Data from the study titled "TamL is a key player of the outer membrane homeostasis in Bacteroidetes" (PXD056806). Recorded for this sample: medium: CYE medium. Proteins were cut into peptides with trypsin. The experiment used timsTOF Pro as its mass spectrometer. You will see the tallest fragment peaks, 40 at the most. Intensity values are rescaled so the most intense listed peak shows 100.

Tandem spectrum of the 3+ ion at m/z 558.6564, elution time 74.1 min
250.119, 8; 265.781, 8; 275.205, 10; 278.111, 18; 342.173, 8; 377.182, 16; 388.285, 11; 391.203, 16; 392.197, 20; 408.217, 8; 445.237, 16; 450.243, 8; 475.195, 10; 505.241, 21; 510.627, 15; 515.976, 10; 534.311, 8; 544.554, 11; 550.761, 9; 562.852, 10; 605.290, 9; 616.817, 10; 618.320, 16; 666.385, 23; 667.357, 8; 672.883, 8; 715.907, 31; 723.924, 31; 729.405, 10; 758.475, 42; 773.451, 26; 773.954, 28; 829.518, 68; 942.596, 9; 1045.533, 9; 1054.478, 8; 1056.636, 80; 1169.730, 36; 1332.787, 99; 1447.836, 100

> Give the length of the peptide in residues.
The peptide has 15 residues.

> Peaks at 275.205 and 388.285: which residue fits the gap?
The residue matching the gap of 113.080 is leucine or isoleucine (L/I), residue mass 113.084.

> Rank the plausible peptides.
GAVNYINLAQEIIKK
Conf.: 99%

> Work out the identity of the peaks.
250.12 is internal NY-CO | 275.21 is y2 | 278.11 is internal NY | 342.17 is b4 | 377.18 is internal VNY | 388.29 is y3 | 505.24 is b5 | 618.32 is b6 | 723.92 is y12++ | 758.48 is y6 | 773.45 is y13++ | 773.95 is y13++ 13C | 829.52 is y7 | 942.60 is y8 | 1056.64 is y9 | 1169.73 is y10 | 1332.79 is y11

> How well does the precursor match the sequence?
Referenced to the computed m/z of 558.6577, the error is -2.3 ppm.

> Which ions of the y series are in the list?
y2, y3, y6, y7, y8, y9, y10, y11, y12 and y13.

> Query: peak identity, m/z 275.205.
Ion: y2. m/z: 275.205. Corresponds to the last 2 residues (KK), charge 1+.

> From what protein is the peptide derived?
Chromosome partitioning protein (SAMN05444388_103185, A0A1M7DNX8), residues 238 to 252; number of other genes with the same peptide: 1.